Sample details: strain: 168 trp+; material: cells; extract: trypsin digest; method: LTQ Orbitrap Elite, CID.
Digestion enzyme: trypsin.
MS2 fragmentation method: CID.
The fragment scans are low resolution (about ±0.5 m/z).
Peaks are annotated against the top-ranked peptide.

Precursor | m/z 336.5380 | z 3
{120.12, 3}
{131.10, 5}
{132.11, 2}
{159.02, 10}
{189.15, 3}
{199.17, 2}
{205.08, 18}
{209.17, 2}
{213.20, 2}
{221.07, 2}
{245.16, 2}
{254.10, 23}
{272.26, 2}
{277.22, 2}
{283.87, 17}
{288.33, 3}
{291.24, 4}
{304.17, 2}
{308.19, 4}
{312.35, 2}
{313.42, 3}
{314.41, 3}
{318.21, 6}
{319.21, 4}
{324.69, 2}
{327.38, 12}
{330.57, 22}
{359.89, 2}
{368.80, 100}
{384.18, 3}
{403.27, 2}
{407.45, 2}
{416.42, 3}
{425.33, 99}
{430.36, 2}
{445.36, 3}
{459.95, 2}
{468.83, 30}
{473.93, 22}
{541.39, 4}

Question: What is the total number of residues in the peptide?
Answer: 9 residues in total.

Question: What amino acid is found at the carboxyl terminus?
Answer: Residue: arginine (R).

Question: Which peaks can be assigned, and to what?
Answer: y6++ at 368.80, y3 or y7++ at 425.33, y8++ at 468.83, b3-H2O at 254.10, prec-H2O+++ at 330.57, b2 at 159.02, a2 at 131.10

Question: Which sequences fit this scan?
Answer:
- ASLPTLLHR, 98%